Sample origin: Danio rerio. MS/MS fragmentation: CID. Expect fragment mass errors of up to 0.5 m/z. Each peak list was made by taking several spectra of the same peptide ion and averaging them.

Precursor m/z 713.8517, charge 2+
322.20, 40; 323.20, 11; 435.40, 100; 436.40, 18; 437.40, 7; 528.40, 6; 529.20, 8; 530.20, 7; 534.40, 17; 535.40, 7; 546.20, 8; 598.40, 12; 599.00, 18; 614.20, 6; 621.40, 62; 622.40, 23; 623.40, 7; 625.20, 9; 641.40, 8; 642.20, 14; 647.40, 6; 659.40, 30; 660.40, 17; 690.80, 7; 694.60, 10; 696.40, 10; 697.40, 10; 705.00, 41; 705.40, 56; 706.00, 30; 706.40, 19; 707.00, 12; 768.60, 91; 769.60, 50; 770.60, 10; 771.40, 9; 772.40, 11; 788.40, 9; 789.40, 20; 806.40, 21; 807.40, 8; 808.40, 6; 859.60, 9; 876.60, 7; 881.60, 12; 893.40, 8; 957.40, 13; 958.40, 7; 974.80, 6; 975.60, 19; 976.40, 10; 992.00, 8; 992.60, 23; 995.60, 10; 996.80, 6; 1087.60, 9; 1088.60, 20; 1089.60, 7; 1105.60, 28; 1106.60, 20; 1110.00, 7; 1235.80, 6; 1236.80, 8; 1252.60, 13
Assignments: 322.20 y2, 435.40 y3, 534.40 y4, 621.40 y5, 768.60 y6, 881.60 y7, 995.60 y8, 599.00 y10 2+, 546.20 b5, 659.40 b6, 806.40 b7, 893.40 b8, 992.60 b9, 1105.60 b10, 1252.60 b11, 647.40 y11-H2O 2+, 528.40 b5-H2O, 529.20 b5-NH3, 641.40 b6-H2O, 788.40 b7-H2O, 789.40 b7-NH3, 876.60 b8-NH3, 975.60 b9-NH3, 1087.60 b10-H2O, 1088.60 b10-NH3, 1235.80 b11-NH3, 705.00 precursor-H2O 2+, 436.40 y3 iso1, 535.40 y4 iso1, 622.40 y5 iso1, 660.40 b6 iso1, 769.60 y6 iso1, 807.40 b7 iso1, 976.40 b9-NH3 iso1, 1089.60 b10-NH3 iso1, 1106.60 b10 iso1
Candidate: DDSNNLFSVLFR, 99%
Mods: none
Molecular formula: C63H95N17O21
Theoretical neutral mass: 1425.6888 Da
Bonds covered: 9 of 11